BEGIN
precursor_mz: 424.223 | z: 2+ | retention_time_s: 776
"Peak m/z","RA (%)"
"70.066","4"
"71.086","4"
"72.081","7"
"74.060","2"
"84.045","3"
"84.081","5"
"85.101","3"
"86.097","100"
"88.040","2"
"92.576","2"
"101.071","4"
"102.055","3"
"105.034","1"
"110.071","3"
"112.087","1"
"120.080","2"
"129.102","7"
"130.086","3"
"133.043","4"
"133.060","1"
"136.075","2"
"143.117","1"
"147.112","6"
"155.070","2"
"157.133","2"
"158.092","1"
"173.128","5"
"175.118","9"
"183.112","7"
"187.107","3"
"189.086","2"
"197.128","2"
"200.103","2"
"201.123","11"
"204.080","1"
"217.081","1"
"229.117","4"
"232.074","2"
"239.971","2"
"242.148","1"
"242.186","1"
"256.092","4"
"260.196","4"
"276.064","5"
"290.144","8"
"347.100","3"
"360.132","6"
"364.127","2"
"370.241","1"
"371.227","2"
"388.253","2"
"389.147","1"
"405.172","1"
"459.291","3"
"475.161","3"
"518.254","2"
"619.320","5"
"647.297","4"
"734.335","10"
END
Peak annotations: 147.112 (y1 +K), 260.196 (y2 +L), 388.253 (y3 +Q), 459.291 (y4 +A), 619.320 (y5 +C(cam)), 229.117 (b2 +LD), 389.147 (b3 +C(cam)), 129.102 (y1-H2O), 130.086 (y1-NH3), 242.186 (y2-H2O), 370.241 (y3-H2O), 371.227 (y3-NH3), 201.123 (a2), 200.103 (int AQ), 204.080 (int C(cam)A-CO), 232.074 (int C(cam)A), 242.148 (int QL), 276.064 (int DC(cam)), 347.100 (int DC(cam)A), 360.132 (int C(cam)AQ), 475.161 (int DC(cam)AQ), 84.045 (imm Q-NH3), 84.081 (imm K-NH3), 86.097 (imm L/I), 88.040 (imm D), 101.071 (imm Q), 133.043 (imm C(cam))
Candidate: LDC(cam)AQLK
Confidence in the match: 99%
PTMs: carbamidomethylation on C3
Molecular formula: C35H62N10O12S
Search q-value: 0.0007
From protein: 2',3'-cyclic-nucleotide 3'-phosphodiesterase (CNP, P09543)
Protein positions: 156-162
Organism: Homo sapiens
Measured neutral mass: 846.431 Da

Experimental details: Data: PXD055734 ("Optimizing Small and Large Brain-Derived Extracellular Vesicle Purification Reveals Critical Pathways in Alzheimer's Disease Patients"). The sample was taken from Homo sapiens. The sample: material: brain-derived extracellular vesicles (prefrontal cortex, post-mortem); clinical group: Alzheimer's disease; extract: enriched-large extracellular vesicles; brain dissociation enzyme: collagenase. The enzyme used for digestion was trypsin. Instrument: Q Exactive; fragmentation: HCD.